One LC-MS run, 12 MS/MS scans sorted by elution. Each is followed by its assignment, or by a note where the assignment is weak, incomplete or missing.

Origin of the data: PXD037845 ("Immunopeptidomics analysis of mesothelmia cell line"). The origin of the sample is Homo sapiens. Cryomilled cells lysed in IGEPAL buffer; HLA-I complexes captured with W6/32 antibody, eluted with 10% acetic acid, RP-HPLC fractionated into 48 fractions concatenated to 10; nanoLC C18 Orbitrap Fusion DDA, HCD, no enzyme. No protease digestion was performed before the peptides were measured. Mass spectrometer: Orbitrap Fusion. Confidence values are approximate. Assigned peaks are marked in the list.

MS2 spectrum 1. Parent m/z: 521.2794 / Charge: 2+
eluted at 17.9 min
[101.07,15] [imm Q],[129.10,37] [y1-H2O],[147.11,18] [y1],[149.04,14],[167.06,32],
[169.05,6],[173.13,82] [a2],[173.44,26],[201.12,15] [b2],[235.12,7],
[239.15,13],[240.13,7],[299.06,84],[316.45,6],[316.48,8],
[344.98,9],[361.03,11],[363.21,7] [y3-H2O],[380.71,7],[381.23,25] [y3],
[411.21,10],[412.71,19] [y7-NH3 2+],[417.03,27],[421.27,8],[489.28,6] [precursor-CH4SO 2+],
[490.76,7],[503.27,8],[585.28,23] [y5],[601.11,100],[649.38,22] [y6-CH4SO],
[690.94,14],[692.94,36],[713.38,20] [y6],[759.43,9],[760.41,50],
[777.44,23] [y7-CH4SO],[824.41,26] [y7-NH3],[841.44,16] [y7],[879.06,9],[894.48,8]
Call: TVQKGM[Oxidation]PHK
Match probability: 95%
Other possibilities: none
Modified residues: oxidation on M6
Mass error: +0.5 ppm
Backbone bonds with an ion: 5 of 8
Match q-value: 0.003
Precursor neutral mass: 1040.544 Da

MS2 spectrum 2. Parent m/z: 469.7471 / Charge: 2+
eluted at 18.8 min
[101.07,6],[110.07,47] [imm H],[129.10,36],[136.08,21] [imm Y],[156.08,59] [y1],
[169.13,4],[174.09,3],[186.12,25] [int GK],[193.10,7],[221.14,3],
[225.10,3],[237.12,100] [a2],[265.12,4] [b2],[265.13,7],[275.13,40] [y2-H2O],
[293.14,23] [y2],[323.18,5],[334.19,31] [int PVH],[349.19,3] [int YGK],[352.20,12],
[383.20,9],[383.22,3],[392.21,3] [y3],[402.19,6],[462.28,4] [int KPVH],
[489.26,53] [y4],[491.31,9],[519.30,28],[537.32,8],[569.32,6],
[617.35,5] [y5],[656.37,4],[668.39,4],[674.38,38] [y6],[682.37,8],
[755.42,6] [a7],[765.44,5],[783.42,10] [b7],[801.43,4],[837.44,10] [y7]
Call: TYGKPVHH
Match probability: 99%
Other possibilities: none
Modified residues: none
Mass error: +2.8 ppm
Backbone bonds with an ion: 7 of 7
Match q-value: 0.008
Precursor neutral mass: 937.480 Da

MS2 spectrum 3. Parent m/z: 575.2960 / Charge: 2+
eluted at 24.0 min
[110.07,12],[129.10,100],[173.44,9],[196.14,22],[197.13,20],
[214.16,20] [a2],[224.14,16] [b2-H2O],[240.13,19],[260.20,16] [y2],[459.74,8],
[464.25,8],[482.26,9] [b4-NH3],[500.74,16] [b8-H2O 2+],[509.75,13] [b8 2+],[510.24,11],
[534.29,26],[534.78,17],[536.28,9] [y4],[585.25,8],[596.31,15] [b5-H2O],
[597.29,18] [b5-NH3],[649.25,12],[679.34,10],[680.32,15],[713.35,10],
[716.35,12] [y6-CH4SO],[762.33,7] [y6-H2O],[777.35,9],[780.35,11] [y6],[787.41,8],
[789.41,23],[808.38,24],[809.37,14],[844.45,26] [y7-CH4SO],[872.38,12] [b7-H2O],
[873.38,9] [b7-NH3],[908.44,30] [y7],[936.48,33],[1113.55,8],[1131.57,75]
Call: QLKEDM[Oxidation]EKL
Match probability: 98%
Other possibilities: none
Modified residues: oxidation on M6
Mass error: +2.4 ppm
Backbone bonds with an ion: 5 of 8
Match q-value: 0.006
Precursor neutral mass: 1148.577 Da

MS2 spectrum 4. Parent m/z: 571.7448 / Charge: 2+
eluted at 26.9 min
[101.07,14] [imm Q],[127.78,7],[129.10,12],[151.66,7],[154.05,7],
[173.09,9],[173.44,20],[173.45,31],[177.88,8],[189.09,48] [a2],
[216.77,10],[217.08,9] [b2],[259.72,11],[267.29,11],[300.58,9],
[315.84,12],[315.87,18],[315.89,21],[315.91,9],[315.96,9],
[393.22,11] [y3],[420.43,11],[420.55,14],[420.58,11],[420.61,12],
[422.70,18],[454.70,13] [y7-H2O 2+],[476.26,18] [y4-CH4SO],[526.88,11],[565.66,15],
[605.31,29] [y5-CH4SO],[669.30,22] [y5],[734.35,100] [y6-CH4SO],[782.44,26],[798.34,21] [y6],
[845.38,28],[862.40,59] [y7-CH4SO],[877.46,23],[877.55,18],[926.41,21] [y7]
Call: SEQEEM[Oxidation]RAF
Match probability: 90%
Other possibilities: none
Modified residues: oxidation on M6
Mass error: +3.5 ppm
Backbone bonds with an ion: 4 of 8
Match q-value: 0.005
Precursor neutral mass: 1141.475 Da

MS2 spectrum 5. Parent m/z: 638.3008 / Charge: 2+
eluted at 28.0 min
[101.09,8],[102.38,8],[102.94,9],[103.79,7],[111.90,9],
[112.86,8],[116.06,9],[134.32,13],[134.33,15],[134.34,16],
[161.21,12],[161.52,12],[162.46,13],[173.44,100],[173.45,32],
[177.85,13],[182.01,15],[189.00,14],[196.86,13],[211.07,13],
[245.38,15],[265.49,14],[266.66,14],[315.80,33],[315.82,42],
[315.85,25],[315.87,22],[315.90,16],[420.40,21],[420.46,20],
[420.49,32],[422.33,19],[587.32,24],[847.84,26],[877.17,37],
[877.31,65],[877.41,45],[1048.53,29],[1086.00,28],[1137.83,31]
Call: unidentified
Precursor neutral mass: 1274.587 Da

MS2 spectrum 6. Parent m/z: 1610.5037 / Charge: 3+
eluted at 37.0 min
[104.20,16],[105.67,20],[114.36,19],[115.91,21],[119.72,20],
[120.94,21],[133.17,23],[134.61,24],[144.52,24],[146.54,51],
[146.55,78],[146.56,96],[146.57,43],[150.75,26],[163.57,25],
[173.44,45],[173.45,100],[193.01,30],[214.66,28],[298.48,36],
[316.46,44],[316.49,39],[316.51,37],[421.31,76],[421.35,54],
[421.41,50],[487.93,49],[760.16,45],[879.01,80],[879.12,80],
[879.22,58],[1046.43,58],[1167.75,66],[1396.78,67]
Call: unidentified
Precursor neutral mass: 4828.489 Da

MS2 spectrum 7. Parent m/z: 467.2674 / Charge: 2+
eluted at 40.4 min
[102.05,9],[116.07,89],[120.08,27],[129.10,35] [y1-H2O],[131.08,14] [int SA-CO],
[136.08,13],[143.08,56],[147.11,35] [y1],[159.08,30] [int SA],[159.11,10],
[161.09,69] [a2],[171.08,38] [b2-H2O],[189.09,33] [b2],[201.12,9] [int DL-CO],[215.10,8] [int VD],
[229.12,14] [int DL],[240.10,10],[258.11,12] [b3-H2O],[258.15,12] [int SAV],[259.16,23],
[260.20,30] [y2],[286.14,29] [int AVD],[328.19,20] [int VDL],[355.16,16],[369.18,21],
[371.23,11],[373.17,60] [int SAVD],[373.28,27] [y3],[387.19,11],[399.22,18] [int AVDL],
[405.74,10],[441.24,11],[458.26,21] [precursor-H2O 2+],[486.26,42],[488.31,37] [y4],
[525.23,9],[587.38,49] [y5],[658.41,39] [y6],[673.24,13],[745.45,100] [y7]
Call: STSAVDLIK
Match probability: 99%
Other possibilities: none
Modified residues: none
Mass error: +2.6 ppm
Backbone bonds with an ion: 7 of 8
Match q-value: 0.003
Precursor neutral mass: 932.520 Da

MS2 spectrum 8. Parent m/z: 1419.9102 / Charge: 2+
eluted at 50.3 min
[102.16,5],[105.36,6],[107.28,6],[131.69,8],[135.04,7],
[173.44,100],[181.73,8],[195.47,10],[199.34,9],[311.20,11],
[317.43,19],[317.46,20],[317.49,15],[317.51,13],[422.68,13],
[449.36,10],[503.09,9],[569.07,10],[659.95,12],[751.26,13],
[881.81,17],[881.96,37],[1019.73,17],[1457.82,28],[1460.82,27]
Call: unidentified
Precursor neutral mass: 2837.806 Da

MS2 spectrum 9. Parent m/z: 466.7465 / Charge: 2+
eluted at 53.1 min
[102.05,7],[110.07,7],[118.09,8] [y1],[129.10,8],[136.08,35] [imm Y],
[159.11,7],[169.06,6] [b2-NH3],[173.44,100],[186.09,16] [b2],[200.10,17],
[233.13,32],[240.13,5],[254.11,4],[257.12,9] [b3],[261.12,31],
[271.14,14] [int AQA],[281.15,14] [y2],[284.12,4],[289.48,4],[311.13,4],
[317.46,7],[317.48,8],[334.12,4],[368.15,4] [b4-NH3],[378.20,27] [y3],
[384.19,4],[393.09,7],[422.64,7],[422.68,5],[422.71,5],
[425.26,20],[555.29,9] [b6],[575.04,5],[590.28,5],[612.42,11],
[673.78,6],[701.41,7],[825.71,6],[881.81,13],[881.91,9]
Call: GQAQAVPYV
Match probability: 90%
Other possibilities: none
Modified residues: none
Mass error: +2.3 ppm
Backbone bonds with an ion: 5 of 8
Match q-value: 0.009
Precursor neutral mass: 931.478 Da

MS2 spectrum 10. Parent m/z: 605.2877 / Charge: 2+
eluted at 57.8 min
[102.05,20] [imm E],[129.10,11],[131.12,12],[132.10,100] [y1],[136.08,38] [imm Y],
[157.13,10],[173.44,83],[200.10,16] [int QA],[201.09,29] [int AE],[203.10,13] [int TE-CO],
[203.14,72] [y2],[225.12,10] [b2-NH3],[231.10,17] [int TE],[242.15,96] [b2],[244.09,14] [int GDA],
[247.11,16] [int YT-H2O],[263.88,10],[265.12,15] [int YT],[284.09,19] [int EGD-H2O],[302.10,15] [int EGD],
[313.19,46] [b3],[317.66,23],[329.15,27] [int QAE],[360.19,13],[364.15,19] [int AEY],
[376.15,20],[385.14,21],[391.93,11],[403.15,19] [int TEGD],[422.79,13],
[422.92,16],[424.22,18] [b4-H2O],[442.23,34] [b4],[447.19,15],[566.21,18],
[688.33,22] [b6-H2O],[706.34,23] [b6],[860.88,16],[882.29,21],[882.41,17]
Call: LQAEYTEGDAL
Match probability: 98%
Other possibilities: none
Modified residues: none
Mass error: +3.9 ppm
Backbone bonds with an ion: 6 of 10
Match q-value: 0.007
Precursor neutral mass: 1208.561 Da

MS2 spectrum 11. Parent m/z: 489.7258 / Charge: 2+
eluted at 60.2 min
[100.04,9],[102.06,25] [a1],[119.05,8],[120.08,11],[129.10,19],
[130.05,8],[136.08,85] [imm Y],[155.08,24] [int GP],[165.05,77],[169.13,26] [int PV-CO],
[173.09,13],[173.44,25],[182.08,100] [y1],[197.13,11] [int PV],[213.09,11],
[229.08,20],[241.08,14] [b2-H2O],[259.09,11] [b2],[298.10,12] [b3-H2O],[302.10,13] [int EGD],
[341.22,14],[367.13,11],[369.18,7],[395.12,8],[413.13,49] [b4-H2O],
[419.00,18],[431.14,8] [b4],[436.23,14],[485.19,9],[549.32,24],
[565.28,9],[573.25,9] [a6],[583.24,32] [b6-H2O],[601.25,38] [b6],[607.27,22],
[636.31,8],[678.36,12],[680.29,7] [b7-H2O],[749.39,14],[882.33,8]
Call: EEGDLGPVY
Match probability: 90%
Other possibilities: none
Modified residues: none
Mass error: +2.9 ppm
Backbone bonds with an ion: 4 of 8
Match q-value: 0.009
Precursor neutral mass: 977.437 Da

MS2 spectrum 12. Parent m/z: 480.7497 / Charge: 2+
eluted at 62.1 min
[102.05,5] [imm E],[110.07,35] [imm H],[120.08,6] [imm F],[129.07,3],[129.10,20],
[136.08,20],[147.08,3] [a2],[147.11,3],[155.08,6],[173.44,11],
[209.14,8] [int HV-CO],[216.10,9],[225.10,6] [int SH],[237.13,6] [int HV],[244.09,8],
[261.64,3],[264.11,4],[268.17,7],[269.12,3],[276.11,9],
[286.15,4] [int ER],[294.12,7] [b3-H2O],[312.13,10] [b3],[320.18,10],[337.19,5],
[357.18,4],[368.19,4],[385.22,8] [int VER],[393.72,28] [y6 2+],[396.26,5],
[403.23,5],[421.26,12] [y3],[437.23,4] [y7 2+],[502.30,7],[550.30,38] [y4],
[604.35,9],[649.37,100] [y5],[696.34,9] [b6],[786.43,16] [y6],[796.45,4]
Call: SSHVERVF
Match probability: 98%
Other possibilities: none
Modified residues: none
Mass error: +2.5 ppm
Backbone bonds with an ion: 6 of 7
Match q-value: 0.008
Precursor neutral mass: 959.485 Da